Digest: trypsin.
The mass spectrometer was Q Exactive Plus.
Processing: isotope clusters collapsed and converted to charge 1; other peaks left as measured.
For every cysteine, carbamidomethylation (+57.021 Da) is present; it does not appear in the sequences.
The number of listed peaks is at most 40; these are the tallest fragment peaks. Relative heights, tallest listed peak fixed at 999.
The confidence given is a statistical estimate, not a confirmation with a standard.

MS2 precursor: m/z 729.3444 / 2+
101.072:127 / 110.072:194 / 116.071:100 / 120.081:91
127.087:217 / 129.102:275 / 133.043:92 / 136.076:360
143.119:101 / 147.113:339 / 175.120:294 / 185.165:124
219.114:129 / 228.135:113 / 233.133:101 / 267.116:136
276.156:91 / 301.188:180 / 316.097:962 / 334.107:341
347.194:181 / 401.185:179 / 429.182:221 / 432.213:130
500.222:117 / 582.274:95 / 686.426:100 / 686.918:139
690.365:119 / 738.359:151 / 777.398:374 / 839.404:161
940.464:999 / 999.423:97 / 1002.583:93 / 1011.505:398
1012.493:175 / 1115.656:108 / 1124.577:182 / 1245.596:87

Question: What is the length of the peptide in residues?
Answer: It has 13 residues.

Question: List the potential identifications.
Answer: EGM(+15.99)LAYSETIAEK, very high

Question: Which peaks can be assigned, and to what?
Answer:
940.464 → y8
316.097 → b3-H2O
1011.505 → y9
777.398 → y7
136.076 → immonium Y
334.107 → b3
147.113 → y1
129.102 → y1-H2O
429.182 → b4-H2O
1124.577 → y10
347.194 → y3
690.365 → y6
500.222 → b5-H2O
276.156 → y2

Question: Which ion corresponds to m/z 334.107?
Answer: That peak, m/z 334.107, is b3: the first 3 residues (EGM), charge 1+.

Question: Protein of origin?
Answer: Protein-glutamate methylesterase/protein-glutamine glutaminase (cheB, A0A7H8UFU2), residues 114 to 126.

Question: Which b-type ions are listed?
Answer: b3.